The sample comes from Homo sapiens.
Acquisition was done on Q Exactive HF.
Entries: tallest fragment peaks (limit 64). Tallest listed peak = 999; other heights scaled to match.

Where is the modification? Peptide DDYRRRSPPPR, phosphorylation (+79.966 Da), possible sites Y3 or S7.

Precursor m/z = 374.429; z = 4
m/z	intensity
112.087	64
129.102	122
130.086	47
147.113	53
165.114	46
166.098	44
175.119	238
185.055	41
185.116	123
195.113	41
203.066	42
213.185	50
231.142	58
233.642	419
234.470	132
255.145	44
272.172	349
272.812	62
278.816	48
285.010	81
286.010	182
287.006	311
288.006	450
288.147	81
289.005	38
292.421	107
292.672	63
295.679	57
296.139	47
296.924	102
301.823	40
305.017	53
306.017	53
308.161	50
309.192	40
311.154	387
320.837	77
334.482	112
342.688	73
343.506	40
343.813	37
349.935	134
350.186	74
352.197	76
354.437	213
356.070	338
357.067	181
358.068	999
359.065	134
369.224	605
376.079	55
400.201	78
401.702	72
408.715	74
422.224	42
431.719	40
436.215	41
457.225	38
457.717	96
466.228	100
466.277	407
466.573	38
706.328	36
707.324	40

Ion evidence (b6+++ at 288.147, b6++ at 431.719 and b5 at 706.328) fits S7, not Y3. The modification lies on S7, hence DDYRRRS[+79.9663]PPPR.

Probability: 98%
Fragment ions:
- 369.224: y3
- 233.642: y4++
- 466.277: y4
- 272.172: y2
- 175.119: y1
- 349.935: parent-H3PO4++++
- 185.116: y3++
- 466.228: b7-H3PO4++
- 288.147: b6+++
- 352.197: y3-NH3
- 350.186: parent-H3PO4++++ iso1
- 112.087: R-NH3 immonium
- 255.145: y2-NH3
- 203.066: a2
- 431.719: b6++
- 343.813: b7+++
- 706.328: b5